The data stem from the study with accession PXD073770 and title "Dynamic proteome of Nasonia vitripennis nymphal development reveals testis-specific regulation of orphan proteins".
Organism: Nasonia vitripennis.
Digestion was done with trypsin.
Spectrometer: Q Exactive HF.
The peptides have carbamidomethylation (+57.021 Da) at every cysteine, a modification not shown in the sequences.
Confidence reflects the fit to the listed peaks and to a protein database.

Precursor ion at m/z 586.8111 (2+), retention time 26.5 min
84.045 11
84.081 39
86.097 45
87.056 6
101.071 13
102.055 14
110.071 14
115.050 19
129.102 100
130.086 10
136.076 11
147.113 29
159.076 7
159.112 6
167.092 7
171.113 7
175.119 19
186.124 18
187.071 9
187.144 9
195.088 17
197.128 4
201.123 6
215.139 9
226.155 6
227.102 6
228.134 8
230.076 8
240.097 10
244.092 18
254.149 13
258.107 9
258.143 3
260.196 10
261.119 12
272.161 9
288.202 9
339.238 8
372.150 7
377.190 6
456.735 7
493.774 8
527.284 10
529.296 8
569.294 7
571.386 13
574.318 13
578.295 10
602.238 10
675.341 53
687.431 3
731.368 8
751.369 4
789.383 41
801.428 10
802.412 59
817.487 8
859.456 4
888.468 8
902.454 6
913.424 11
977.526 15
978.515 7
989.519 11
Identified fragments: 147.113 (y1); 260.196 (y2); 571.386 (y5); 801.428 (y7); 493.774 (y9^2); 529.296 (y10^2); 187.071 (b2); 244.092 (b3); 602.238 (b6); 913.424 (b9); 129.102 (y1-H2O); 130.086 (y1-NH3); 159.076 (a2); 578.295 (p-NH3^2); 84.081 (immonium K-NH3); 86.097 (immonium L/I)
Matches:
1. DAGKDDPTLIK [near certain, 99%]
Theoretical neutral mass: 1171.6085 Da
Explained intensity: 37%
Backbone bonds with an ion: 7 of 10
From protein: Protein MIX23 (A0A7M7G3U3)
Taxon: Nasonia vitripennis
Residues whose order the peaks leave open: P7-L9